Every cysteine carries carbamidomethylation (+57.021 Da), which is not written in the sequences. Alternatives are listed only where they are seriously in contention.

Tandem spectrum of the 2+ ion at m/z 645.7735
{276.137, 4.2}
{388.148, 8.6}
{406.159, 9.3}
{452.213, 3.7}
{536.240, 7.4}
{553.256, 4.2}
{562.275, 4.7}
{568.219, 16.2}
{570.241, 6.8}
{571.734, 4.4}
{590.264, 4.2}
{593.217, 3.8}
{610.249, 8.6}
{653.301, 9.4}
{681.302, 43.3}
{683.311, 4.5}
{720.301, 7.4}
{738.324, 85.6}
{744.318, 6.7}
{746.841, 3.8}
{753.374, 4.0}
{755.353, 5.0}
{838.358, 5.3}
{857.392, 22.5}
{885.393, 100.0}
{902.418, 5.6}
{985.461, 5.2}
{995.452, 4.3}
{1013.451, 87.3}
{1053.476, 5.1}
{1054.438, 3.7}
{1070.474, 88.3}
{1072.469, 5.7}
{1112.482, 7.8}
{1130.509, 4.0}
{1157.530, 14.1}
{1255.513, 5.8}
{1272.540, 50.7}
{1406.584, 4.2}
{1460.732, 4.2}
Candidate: HWEDIGFQGSD - confident, 99%
Mods: none | Calculated mass: 1289.5313 Da | Bond coverage: 7 of 10 | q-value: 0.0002 | Specificity: one end was not made by the enzyme
Fragment annotation:
{276.137, 4.2} = int(FQ)
{388.148, 8.6} = y4-H2O
{406.159, 9.3} = y4
{452.213, 3.7} = ?
{536.240, 7.4} = ?
{553.256, 4.2} = ?
{562.275, 4.7} = ?
{568.219, 16.2} = b4
{570.241, 6.8} = ?
{571.734, 4.4} = ?
{590.264, 4.2} = ?
{593.217, 3.8} = y6-NH3
{610.249, 8.6} = y6
{653.301, 9.4} = ?
{681.302, 43.3} = b5
{683.311, 4.5} = ?
{720.301, 7.4} = ?
{738.324, 85.6} = b6
{744.318, 6.7} = ?
{746.841, 3.8} = ?
{753.374, 4.0} = ?
{755.353, 5.0} = ?
{838.358, 5.3} = y8
{857.392, 22.5} = a7
{885.393, 100.0} = b7
{902.418, 5.6} = ?
{985.461, 5.2} = a8
{995.452, 4.3} = ?
{1013.451, 87.3} = b8
{1053.476, 5.1} = ?
{1054.438, 3.7} = ?
{1070.474, 88.3} = b9
{1072.469, 5.7} = ?
{1112.482, 7.8} = ?
{1130.509, 4.0} = ?
{1157.530, 14.1} = ?
{1255.513, 5.8} = ?
{1272.540, 50.7} = ?
{1406.584, 4.2} = ?
{1460.732, 4.2} = ?

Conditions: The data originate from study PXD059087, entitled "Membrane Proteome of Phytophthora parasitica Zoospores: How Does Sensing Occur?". Organism: Phytophthora nicotianae. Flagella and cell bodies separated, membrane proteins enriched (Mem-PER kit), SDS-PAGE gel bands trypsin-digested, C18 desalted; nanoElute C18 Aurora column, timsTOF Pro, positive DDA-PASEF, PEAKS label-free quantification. Sample details: material: zoospore flagella membrane fraction; time: zoospore stage; medium: V8 liquid medium, then 2% water agar for 7 days, zoospores released in water; extract: membrane-enriched (Mem-PER), SDS-PAGE gel band in-gel tryptic digest. Digestion of the proteins employed trypsin. MS instrument: timsTOF Pro.